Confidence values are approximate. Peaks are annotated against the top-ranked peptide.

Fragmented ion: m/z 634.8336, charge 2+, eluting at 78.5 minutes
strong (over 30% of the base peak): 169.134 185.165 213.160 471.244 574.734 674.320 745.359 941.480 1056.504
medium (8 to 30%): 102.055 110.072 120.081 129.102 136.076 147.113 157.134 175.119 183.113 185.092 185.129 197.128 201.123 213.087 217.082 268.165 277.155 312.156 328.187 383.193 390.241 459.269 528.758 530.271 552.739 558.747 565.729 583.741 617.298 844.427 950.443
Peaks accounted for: -
Likeliest peptide: none found
Measured neutral mass: 1267.653 Da

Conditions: Sample: Homo sapiens. Sample details: material: cell line; strain: TOV112DR. The peptides result from digestion with trypsin. Fragmentation mode: HCD.